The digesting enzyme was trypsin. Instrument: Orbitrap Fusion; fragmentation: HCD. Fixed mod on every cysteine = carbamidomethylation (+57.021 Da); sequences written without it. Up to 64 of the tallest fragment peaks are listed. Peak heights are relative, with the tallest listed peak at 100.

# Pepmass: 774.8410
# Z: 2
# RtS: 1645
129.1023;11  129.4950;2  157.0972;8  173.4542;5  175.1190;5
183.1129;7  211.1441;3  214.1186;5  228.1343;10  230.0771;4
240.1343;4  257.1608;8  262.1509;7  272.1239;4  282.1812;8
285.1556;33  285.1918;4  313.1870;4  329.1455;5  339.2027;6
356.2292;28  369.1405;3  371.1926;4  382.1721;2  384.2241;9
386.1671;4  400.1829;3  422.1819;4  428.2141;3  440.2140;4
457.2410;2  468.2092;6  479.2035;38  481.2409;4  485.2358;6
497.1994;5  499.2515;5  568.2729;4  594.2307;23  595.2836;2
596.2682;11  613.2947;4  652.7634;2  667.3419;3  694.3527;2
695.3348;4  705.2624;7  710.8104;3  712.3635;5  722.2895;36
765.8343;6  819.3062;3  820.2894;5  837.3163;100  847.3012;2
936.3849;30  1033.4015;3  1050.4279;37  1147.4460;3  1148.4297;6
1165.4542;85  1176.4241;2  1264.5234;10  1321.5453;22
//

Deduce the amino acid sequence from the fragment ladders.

Precursor m/z = 774.8410, charge = 2+, neutral mass = 1547.667 Da.

y series, read from the C-terminus, starting from water plus a proton (19.018):
y1 175.1190: +156.1012 = R
y2 262.1509: +87.0319 = S
y3 422.1819: +160.0310 = C(+57.02)
y4 479.2035: +57.0216 = G
y5 594.2307: +115.0272 = D
y6 722.2895: +128.0588 = Q
y7 837.3163: +115.0268 = D
y8 936.3849: +99.0686 = V
y9 1050.4279: +114.0430 = N
y10 1165.4542: +115.0263 = D
y11 1264.5234: +99.0692 = V
y12 1321.5453: +57.0219 = G
End of the y ladder to MH+: 227.13 = maybe A + R, or L/I + N, or Q + V; order not shown

Series: b; read from: N-terminus; start: a proton (1.007):
b? 228.1343: +227.1270 = maybe A + R, or L/I + N, or Q + V; order not shown
b? 285.1556: +57.0213 = G
b? 384.2241: +99.0685 = V
b? 499.2515: +115.0274 = D
b? 613.2947: +114.0432 = N
b? 712.3635: +99.0688 = V

Combined: (227.1270 Da)GVDNVDQDGCSR. These steps give only the mass of each gap.

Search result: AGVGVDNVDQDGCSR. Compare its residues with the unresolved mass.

227.1270 Da is AGV, whose residues add up to 227.127.
The whole peptide comes to 1547.663 Da, against 1547.667 measured.

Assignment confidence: 0.99
Fragment matches: 837.32 = y7; 1165.45 = y10; 479.20 = y4; 1050.43 = y9; 722.29 = y6; 285.16 = b4; 936.38 = y8; 356.23 = a5; 594.23 = y5; 1321.55 = y12; 596.27 = b7-NH3; 129.10 = int GV-CO; 1264.52 = y11; 228.13 = b3; 384.22 = b5; 157.10 = int GV; 257.16 = a4; 705.26 = y6-NH3; 262.15 = y2; 1148.43 = y10-NH3; 765.83 = prec-H2O++; 712.36 = b8; 175.12 = y1; 820.29 = y7-NH3; 499.25 = b6; 214.12 = int NV; 329.15 = int VDN; 371.19 = int VGVD; 230.08 = int DN; 272.12 = int GVD; 481.24 = b6-H2O; 422.18 = y3; 613.29 = b7; 695.33 = b8-NH3; 313.19 = int GVGV; 386.17 = int GVDN; 710.81 = y13++; 428.21 = int VDNV; 819.31 = y7-H2O; 1033.40 = y9-NH3; 1147.45 = y10-H2O; 652.76 = y12-NH3++; 694.35 = b8-H2O; 595.28 = b7-H2O